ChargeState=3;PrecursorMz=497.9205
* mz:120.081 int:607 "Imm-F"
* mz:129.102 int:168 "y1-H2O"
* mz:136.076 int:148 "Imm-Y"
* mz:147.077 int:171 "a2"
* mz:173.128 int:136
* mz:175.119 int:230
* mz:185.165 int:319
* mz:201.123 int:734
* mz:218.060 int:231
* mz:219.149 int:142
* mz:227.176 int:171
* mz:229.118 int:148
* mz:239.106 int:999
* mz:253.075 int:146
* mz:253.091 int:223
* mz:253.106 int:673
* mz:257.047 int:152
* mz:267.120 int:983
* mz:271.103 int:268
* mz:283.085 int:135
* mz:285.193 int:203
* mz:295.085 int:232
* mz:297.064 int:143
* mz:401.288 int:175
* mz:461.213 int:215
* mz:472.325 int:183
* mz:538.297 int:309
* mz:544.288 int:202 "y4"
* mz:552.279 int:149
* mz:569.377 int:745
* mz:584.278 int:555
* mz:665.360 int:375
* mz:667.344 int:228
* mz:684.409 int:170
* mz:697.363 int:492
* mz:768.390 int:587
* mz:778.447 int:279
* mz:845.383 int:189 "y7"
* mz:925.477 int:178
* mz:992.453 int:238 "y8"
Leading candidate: SSILVFDDAPHYK, probability 90%
PTMs: none; Elemental formula: C69H102N16O21; Calculated monoisotopic mass: 1490.7405 Da; Precursor error: -0.6 ppm; Bonds covered: 3 of 12; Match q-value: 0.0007; Precursor neutral mass: 1490.740 Da

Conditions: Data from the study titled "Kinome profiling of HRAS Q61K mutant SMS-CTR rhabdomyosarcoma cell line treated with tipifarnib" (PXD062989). The sample was taken from Homo sapiens. Sample details: strain: SMS-CTR; material: rhabdomyosarcoma cell line; genotype: HRAS Q61K mutant; extract: multiplexed kinase inhibitor bead enrichment. The proteins underwent trypsin digestion. These are HCD spectra acquired on Q Exactive HF.